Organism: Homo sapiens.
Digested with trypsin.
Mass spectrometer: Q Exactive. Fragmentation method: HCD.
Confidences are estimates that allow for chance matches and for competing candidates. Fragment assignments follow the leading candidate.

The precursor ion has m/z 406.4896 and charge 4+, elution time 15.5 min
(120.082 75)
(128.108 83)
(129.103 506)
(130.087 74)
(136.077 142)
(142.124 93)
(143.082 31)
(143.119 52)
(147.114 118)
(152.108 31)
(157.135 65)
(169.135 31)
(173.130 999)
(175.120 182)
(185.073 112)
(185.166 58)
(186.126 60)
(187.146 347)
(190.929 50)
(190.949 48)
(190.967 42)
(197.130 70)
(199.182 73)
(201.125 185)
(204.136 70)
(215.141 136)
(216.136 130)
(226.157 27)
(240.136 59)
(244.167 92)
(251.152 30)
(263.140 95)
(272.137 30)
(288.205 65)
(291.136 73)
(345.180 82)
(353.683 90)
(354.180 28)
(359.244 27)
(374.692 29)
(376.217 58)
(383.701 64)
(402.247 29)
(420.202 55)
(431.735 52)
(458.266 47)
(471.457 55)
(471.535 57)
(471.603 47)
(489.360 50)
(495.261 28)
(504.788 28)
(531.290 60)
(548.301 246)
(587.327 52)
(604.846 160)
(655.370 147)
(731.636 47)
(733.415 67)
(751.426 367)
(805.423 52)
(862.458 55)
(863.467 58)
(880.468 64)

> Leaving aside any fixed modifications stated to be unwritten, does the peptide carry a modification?
No, none to report.

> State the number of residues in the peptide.
15 residues long.

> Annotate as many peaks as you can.
147.114 -> y1 +K, 204.136 -> y2 +G, 751.426 -> y7, 376.217 -> y7++, 880.468 -> y8 +E, 504.788 -> y9++ +K, 548.301 -> y10++ +S, 604.846 -> y11++ +L, 655.370 -> y12++ +T, 201.125 -> b2 +SI, 129.103 -> y1-H2O, 130.087 -> y1-NH3, 186.126 -> y2-H2O, 862.458 -> y8-H2O, 431.735 -> y8-H2O++, 173.130 -> a2, 187.146 -> internal LT-CO, 197.130 -> internal LT-H2O, 215.141 -> internal LT, 216.136 -> internal SK, 345.180 -> internal SKE, 420.202 -> internal PGHQ, 458.266 -> internal LSKE, 863.467 -> y8-H2O M+1

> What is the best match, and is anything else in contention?
SILTLSKEPGHQKGK
Chance of being right: 99%
Next best: none in contention